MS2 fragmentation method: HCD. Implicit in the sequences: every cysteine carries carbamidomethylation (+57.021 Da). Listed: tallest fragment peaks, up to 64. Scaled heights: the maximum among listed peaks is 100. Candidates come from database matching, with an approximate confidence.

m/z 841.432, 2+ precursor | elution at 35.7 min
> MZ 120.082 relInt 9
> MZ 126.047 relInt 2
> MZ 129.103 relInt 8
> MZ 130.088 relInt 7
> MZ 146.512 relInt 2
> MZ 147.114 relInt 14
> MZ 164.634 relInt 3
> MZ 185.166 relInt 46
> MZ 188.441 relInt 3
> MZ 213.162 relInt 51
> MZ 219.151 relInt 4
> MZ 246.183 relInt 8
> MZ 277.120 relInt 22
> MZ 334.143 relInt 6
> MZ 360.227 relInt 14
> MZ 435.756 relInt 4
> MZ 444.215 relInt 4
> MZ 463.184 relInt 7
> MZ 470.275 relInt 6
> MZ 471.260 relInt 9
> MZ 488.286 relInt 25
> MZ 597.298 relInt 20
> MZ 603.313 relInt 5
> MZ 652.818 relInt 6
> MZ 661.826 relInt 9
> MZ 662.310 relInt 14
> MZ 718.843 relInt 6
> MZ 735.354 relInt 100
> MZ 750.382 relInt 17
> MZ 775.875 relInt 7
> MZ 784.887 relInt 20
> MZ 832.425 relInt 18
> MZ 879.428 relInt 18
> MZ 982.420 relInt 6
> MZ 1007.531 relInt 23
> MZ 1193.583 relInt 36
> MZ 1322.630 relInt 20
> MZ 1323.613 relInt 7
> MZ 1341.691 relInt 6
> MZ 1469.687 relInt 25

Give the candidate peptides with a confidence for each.
IVFEGEKEFDQNVK (99%)

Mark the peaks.
735.354: y12(2+), 213.162: b2, 185.166: a2, 1193.583: y10, 1469.687: y12, 488.286: y4, 1007.531: y8, 277.120: int(FE), 597.298: y10(2+), 1322.630: b11, 784.887: y13(2+), 832.425: precursor-18(2+), 879.428: y7, 750.382: y6, 360.227: b3, 147.114: y1, 120.082: imm(F), 471.260: b4-18, 661.826: b11(2+), 129.103: y1-18, 246.183: y2, 130.088: y1-17, 463.184: int(FEGE), 775.875: y13-18(2+), 718.843: b12(2+), 652.818: b11-18(2+), 470.275: y4-18, 334.143: int(FEG), 603.313: y5, 444.215: int(EGEK)

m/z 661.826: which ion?
Peak m/z 661.826 -> b11(2+): the first 11 residues (IVFEGEKEFDQ), charge 2+.

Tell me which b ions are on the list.
b2, b3, b11 and b12.